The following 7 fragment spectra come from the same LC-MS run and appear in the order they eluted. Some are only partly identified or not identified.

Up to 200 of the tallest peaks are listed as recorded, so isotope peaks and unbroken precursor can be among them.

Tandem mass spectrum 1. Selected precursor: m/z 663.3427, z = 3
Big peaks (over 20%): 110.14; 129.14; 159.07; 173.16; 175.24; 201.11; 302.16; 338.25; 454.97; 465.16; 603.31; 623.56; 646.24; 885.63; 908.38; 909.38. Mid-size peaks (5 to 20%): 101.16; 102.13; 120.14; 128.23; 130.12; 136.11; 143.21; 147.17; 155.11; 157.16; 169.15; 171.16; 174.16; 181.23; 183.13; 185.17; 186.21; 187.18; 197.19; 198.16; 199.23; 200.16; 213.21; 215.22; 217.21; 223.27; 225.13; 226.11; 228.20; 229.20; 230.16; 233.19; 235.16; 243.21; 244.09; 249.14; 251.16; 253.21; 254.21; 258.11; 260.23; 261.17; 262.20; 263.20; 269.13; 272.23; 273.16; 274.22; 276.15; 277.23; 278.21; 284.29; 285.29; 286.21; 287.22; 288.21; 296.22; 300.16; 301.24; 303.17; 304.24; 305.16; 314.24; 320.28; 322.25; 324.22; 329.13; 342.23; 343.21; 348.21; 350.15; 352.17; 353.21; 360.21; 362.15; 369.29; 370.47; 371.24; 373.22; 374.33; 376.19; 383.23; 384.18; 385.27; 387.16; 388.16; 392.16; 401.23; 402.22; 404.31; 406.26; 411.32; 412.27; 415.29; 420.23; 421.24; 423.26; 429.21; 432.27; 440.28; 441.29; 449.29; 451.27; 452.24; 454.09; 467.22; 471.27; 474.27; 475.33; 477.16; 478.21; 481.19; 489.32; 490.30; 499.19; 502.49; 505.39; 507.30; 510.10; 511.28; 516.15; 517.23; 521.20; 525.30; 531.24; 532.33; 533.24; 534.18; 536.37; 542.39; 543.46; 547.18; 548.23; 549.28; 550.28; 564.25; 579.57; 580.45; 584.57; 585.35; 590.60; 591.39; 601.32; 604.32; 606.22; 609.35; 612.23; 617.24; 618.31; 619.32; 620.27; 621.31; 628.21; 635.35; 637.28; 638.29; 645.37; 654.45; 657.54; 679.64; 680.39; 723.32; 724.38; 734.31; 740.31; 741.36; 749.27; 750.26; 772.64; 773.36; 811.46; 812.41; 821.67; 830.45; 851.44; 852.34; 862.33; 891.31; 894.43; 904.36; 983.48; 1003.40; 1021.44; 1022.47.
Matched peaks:
175.24,y1 +R
303.17,y2 +Q
440.28,y3 +H
603.31,y4 +Y
302.16,y4²⁺
740.31,y5 +H
908.38,y7 +PA
201.11,b2 +TV
329.13,b3 +Q
423.26,y3-NH3
585.35,y4-H2O
173.16,a2
301.24,a3
110.14,imm(H)
136.11,imm(Y)
159.07,imm(W)
441.29,y3 isotope
604.32,y4 isotope
741.36,y5 isotope
909.38,y7 isotope
Suggested sequence: TVQNWLSHLPAHYHQR selected as M+1, high
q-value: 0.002

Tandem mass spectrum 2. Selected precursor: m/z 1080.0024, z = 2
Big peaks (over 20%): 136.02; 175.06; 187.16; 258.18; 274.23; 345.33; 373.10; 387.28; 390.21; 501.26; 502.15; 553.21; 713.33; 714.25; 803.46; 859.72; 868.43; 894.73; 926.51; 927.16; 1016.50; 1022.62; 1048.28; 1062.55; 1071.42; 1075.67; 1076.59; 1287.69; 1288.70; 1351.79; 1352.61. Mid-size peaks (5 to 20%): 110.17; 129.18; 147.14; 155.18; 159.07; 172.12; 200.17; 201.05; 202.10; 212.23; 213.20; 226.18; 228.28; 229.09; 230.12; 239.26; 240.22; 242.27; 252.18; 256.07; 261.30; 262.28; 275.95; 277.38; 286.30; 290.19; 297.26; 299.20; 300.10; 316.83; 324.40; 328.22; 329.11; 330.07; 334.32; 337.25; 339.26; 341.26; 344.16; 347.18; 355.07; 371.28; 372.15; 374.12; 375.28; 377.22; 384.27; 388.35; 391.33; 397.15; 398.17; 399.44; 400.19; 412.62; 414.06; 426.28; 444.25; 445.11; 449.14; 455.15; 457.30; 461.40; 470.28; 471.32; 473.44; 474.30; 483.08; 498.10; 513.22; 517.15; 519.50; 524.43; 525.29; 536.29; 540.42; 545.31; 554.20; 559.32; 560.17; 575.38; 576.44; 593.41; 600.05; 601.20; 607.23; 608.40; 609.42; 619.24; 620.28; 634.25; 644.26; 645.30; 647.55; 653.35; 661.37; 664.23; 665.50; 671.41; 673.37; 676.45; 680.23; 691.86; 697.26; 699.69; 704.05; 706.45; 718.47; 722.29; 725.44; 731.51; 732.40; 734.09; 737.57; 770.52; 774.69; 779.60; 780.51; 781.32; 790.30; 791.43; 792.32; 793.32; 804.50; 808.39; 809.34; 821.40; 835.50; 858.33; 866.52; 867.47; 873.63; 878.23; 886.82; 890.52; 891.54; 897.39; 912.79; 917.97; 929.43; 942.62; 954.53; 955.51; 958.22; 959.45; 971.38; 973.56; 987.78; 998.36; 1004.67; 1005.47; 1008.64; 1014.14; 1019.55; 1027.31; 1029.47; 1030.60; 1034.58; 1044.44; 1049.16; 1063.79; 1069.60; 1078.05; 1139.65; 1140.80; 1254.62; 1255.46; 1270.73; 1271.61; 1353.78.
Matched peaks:
175.06,y1 +R
274.23,y2 +V
387.28,y3 +L
524.43,y4 +H
671.41,y5 +M[+15.9949]
770.52,y6 +V
867.47,y7 +P
954.53,y8 +S
1139.65,y10 +AN
1254.62,y11 +D
1351.79,y12 +P
680.23,b6
808.39,b7 +Q
653.35,y5-H2O
290.19,b3-H2O
444.25,b5-H2O
790.30,b7-H2O
377.22,a4
110.17,imm(H)
136.02,imm(Y)
388.35,y3 isotope
809.34,b7 isotope
1140.80,y10 isotope
1255.46,y11 isotope
Suggested sequence: GSYPGW[+31.9898]QPDANSPVM[+15.9949]HLVR, fairly high
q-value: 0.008

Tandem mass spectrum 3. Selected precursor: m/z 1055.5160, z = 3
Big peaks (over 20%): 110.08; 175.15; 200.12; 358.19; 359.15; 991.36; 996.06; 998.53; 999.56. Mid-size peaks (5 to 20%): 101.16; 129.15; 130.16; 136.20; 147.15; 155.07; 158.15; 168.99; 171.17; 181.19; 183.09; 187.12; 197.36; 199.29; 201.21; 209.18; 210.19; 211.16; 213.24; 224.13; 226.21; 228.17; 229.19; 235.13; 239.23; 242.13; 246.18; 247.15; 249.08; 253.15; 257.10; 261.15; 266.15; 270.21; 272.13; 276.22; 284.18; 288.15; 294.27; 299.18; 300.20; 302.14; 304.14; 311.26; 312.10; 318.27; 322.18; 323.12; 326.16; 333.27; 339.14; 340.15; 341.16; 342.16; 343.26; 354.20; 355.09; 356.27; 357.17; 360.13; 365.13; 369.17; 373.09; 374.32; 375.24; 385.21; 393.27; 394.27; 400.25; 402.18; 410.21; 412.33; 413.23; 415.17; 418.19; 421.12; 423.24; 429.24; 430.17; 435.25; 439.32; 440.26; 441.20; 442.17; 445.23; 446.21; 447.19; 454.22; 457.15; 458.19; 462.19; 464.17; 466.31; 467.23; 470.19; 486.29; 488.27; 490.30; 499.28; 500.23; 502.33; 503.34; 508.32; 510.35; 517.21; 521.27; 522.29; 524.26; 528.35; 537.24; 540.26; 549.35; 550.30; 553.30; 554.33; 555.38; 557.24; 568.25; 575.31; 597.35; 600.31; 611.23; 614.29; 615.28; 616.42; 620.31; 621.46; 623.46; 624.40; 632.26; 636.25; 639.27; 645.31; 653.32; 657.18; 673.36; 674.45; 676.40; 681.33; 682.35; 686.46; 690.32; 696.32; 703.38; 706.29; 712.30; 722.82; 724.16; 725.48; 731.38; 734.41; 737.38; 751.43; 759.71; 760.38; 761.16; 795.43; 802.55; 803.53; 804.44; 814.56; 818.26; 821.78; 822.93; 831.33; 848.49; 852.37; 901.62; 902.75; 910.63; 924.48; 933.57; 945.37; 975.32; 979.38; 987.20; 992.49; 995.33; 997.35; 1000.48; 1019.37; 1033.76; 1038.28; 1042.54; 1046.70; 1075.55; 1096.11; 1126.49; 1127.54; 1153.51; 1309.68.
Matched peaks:
175.15,y1 +R
288.15,y2 +L
375.24,y3 +S
446.21,y4 +A
673.36,y6 +QV
802.55,y7 +E
998.53,y9 +PV
1127.54,y10 +Q[+0.9840]
760.38,y14²⁺
996.06,y19²⁺
1096.11,y21²⁺ +SI
228.17,b2 +QV
616.42,b11²⁺
357.17,y3-H2O
358.19,y3-NH3
429.24,y4-NH3
341.16,b3-H2O
441.20,b4-NH3
200.12,a2
110.08,imm(H)
430.17,y4-NH3 isotope
803.53,y7 isotope
999.56,y9 isotope
Suggested sequence: QVMVYTHDSIGLGEDGPTHQ[+0.9840]PVEQVASLR, low; QVMVYTHDSIGLGEDGPTHQPVEQ[+0.9840]VASLR, very low

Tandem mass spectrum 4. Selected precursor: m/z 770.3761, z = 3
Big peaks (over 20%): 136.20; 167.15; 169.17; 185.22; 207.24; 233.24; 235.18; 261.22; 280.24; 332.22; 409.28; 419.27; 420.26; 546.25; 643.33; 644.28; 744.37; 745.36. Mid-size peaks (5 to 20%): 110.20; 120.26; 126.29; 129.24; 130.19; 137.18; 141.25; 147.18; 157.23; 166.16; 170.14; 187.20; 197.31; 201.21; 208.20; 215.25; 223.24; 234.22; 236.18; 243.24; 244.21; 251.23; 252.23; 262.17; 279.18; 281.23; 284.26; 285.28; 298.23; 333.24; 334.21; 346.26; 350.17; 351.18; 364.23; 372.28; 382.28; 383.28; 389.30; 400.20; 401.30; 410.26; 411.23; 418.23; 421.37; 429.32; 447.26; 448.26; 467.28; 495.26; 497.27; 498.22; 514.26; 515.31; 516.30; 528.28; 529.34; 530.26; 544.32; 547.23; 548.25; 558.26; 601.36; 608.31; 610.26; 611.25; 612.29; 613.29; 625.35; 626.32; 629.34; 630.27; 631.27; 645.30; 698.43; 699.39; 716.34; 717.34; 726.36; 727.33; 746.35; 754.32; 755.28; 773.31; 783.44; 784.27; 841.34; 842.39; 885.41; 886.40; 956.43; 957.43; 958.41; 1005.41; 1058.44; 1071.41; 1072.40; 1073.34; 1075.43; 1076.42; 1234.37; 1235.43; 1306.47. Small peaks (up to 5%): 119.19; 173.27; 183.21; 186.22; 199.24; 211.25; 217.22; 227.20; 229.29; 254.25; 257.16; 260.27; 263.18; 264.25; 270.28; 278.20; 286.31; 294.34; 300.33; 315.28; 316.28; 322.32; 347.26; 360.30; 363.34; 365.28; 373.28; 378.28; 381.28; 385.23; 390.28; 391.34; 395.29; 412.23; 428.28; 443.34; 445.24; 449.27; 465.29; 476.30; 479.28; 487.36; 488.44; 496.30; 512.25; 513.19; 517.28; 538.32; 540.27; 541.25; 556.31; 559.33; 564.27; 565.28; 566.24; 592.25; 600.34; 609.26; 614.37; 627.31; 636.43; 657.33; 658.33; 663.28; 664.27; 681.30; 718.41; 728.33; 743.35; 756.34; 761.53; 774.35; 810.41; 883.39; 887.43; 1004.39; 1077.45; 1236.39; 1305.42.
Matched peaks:
147.18,y1 +K
262.17,y2 +D
409.28,y3 +F
546.25,y4 +H
643.33,y5 +P
885.41,y7 +LE
956.43,y8 +A
1071.41,y9 +D
251.23,b2 +SY
447.26,b4 +T[-18.0106]L
544.32,b5 +P
631.27,b6 +S
744.37,b7 +L
528.28,y4-H2O
625.35,y5-H2O
419.27,a4
110.20,imm(H)
136.20,imm(Y)
Suggested sequence: SYT[-18.0106]LPSLPYAYDALEPHFDK, low; S[-18.0106]YTLPSLPYAYDALEPHFDK, very low; SYTLPS[-18.0106]LPYAYDALEPHFDK, very low

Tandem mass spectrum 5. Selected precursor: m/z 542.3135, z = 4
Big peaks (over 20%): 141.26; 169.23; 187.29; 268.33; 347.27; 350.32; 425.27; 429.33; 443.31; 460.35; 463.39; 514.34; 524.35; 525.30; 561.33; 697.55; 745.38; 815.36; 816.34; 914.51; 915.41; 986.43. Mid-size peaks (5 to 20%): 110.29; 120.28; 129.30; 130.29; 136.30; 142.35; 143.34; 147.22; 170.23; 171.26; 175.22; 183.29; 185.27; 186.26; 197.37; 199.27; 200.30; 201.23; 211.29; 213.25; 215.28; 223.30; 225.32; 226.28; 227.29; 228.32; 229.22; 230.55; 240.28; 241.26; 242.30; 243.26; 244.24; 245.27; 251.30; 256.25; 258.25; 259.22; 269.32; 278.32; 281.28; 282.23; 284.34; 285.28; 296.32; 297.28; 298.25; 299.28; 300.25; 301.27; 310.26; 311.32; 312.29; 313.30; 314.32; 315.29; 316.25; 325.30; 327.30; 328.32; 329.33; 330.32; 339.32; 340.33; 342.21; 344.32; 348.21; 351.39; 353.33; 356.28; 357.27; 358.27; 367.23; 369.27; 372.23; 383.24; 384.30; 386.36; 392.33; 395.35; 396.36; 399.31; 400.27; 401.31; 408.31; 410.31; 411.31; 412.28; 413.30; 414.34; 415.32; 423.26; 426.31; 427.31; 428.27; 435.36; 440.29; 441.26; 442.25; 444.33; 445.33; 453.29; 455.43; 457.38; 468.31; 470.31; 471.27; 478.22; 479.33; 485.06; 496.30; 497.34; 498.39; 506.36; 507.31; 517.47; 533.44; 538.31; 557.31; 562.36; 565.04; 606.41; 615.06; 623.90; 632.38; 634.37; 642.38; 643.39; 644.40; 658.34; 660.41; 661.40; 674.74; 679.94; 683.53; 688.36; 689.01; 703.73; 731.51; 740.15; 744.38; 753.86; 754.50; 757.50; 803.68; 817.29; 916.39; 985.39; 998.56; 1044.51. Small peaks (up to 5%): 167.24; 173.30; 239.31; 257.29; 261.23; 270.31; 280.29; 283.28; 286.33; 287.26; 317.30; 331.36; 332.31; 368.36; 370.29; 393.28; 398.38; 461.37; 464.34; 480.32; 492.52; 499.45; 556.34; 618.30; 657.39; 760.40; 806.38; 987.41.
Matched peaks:
175.22,y1 +R
347.27,y3 +GD
460.35,y4 +I
561.33,y5 +T
660.41,y6 +V
213.25,b2 +VL
350.32,b3 +H
463.39,b4 +L
623.90,b11²⁺
697.55,b12²⁺ +F
443.31,y4-NH3
185.27,a2
643.39,y6-NH3 or b6-H2O
110.29,imm(H)
120.28,imm(F)
351.39,b3 isotope
444.33,y4-NH3 isotope
461.37,y4 isotope
464.34,b4 isotope
562.36,y5 isotope
Suggested sequence: VLHLPTVAEK[+57.0215]TFLVTIGDR, medium

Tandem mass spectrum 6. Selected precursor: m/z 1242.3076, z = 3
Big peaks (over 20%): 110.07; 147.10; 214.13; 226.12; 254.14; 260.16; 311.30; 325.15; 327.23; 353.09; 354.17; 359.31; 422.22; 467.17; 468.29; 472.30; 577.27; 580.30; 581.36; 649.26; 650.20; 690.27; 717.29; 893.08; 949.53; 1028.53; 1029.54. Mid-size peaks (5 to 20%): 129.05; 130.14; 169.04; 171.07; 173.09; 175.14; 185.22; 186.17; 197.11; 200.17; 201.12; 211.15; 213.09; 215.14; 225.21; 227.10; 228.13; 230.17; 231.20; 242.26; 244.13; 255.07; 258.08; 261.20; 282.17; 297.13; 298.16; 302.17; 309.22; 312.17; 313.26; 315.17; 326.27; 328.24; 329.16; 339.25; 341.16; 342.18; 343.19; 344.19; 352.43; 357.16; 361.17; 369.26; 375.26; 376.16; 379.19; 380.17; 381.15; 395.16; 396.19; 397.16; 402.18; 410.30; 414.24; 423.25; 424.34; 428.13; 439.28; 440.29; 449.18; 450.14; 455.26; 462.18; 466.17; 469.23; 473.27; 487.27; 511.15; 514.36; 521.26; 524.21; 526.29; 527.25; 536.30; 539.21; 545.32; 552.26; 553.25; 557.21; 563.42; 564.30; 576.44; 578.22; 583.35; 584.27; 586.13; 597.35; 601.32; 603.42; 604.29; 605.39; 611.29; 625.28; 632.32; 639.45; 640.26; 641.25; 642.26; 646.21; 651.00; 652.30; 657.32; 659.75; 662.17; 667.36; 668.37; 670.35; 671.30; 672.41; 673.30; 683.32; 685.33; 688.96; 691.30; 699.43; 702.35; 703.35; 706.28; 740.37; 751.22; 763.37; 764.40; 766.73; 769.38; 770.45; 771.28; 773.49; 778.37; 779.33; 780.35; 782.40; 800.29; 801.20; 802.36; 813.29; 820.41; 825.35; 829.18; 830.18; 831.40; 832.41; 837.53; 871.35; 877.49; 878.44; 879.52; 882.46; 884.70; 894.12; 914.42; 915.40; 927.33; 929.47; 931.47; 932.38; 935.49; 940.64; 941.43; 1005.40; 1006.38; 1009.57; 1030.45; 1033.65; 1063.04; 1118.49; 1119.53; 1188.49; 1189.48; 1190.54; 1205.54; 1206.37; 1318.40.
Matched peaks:
147.10,y1 +K
260.16,y2 +L
359.31,y3 +V
472.30,y4 +I
601.32,y5 +E
702.35,y6 +T
931.47,y8 +TQ
1028.53,y9 +P
254.14,b3 +GN[-17.0265]V
353.09,b4 +V
467.17,b5 +N
580.30,b6 +L
667.36,b7 +S
893.08,b17²⁺
949.53,b18²⁺ +L
1033.65,b20²⁺ +PA
129.05,y1-H2O
342.18,y3-NH3
455.26,y4-NH3
583.35,y5-H2O
449.18,b5-H2O
649.26,b7-H2O
763.37,b8-NH3
226.12,a3
110.07,imm(H)
354.17,b4 isotope
468.29,b5 isotope
473.27,y4 isotope
581.36,b6 isotope
668.37,b7 isotope
703.35,y6 isotope
932.38,y8 isotope
Suggested sequence: GN[-17.0265]VVNLSLGFSHPVDHQLPAGITAEC[+57.0215]PTQTEIVLK, medium

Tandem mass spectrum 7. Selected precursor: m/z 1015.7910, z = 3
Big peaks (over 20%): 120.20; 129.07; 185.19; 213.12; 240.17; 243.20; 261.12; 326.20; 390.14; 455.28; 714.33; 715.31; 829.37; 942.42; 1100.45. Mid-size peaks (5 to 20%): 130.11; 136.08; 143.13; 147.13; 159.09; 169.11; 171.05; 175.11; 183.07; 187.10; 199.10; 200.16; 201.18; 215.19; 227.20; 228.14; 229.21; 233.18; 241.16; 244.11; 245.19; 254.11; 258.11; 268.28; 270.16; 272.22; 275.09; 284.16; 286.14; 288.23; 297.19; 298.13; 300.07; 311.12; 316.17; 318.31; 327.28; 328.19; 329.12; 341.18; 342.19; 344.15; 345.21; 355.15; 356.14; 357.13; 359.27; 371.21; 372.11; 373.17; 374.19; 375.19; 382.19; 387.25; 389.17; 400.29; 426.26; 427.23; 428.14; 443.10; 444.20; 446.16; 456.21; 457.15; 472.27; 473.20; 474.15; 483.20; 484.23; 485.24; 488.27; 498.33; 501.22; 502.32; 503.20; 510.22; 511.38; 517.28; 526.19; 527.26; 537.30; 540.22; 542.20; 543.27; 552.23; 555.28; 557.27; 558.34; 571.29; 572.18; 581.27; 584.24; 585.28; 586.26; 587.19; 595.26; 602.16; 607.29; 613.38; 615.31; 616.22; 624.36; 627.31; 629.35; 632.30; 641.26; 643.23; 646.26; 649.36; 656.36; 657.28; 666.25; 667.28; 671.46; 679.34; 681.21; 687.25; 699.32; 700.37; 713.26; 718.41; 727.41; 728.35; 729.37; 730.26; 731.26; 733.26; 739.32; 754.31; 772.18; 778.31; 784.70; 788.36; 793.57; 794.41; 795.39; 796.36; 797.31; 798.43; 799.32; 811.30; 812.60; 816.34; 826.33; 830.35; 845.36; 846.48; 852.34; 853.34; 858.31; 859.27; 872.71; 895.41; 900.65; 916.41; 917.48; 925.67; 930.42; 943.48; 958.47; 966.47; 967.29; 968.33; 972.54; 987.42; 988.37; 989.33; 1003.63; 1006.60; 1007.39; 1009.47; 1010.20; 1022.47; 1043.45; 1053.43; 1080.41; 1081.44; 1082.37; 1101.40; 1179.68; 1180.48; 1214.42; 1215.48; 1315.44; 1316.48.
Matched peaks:
147.13,y1 +K
261.12,y3 +GG
390.14,y4 +E
537.30,y5 +F
666.25,y6 +E
795.39,y7 +E
852.34,y8 +G
967.29,y9 +D
1179.68,y22²⁺
258.11,b2 +EK
501.22,b5 +DGA
687.25,b7 +AD
129.07,y1-H2O
243.20,y3-H2O
355.15,b3-H2O
483.20,b5-H2O
187.10,b3²⁺ or y2-NH3
120.20,imm(F)
796.36,y7 isotope
853.34,y8 isotope
968.33,y9 isotope
Suggested sequence: EKDGAADAEDRVTIDFTGSVDGEEFEGGK selected as M+1, medium; EKDGAADAEDR[+0.9840]VTIDFTGSVDGEEFEGGK, very low

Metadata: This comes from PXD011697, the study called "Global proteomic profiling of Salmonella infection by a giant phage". The sample was taken from Salmonella phage SPN3US. The study asks whether mass spectrometry can characterise the proteome of the giant Salmonella phage SPN3US during liquid infection of Salmonella Typhimurium. Cultures were infected with phage or mock-infected with buffer and sampled at several time points after infection. Whole-cell proteins were separated by SDS-PAGE and each lane was cut into slices for LC-MS/MS. Experimental condition: material: cells; medium: M9CA medium with glucose. enzyme=trypsin. These spectra were measured on Orbitrap Fusion Lumos. Fragments were measured at unit resolution, so match them within 0.5 m/z.